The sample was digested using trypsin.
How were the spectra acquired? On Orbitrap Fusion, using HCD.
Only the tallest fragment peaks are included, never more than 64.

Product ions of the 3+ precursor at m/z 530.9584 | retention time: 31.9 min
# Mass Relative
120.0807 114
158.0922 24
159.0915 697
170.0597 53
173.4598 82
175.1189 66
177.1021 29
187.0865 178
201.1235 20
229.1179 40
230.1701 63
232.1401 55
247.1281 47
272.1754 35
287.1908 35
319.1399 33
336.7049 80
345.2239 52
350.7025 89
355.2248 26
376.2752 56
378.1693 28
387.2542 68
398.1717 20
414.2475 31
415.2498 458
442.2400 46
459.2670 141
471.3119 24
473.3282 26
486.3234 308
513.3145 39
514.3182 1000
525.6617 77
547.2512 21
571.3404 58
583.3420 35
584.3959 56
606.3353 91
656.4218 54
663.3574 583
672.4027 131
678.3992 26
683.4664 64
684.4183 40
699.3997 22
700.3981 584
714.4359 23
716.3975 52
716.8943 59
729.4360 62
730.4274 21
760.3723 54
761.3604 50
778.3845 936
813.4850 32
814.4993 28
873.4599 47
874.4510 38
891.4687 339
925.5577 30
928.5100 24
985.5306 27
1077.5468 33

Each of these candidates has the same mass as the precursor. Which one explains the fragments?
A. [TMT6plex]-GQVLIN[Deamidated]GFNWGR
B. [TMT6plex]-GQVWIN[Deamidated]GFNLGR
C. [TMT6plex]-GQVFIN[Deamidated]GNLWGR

Candidate B: [TMT6plex]-GQVWIN[Deamidated]GFNLGR.

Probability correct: 99%
Fragment assignments:
120.0807 → imm(F)
158.0922 → y1-NH3
159.0915 → imm(W)
175.1189 → y1
201.1235 → internal IN[Deamidated]-CO
229.1179 → internal IN[Deamidated]
230.1701 → intact tag
232.1401 → y2
287.1908 → b1
319.1399 → internal GFN
345.2239 → y3
387.2542 → a2
415.2498 → b2
442.2400 → y4-NH3
459.2670 → y4
486.3234 → a3
514.3182 → b3
606.3353 → y5
663.3574 → y6
672.4027 → a4
700.3981 → b4
761.3604 → y7-NH3
778.3845 → y7
813.4850 → b5
891.4687 → y8
928.5100 → b6
985.5306 → b7
1077.5468 → y9